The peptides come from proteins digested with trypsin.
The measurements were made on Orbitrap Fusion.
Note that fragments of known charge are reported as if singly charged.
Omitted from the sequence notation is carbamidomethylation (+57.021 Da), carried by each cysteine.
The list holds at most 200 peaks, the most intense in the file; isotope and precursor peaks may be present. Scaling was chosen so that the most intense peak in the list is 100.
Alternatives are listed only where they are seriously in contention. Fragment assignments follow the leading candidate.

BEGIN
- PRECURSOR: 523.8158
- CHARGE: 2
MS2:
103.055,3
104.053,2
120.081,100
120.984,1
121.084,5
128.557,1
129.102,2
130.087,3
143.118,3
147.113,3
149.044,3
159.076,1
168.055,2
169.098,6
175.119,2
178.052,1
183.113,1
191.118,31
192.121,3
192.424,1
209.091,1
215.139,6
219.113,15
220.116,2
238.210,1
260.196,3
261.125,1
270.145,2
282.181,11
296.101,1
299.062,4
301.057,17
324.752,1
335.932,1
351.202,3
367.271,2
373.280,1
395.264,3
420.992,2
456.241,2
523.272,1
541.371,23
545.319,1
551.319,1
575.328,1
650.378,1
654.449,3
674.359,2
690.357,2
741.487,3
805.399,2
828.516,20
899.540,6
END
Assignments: 120.081 F immonium, 191.118 a2, 541.371 y5, 828.516 y8, 219.113 b2, 282.181 int. LPA, 169.098 int. PA, 121.084 F immonium isotope, 395.264 int. LPAL, 130.087 y1-NH3, 260.196 y2, 654.449 y6, 741.487 y7, 147.113 y1, 192.121 a2 isotope, 129.102 y1-H2O, 220.116 b2 isotope, 373.280 y3, 159.076 int. AS
Best hit: FASSLPALLK (confidence 99%)
PTMs: none
Calculated monoisotopic mass: 1045.6172 Da
Precursor error: -0.1 ppm
Bond coverage: 7 of 9
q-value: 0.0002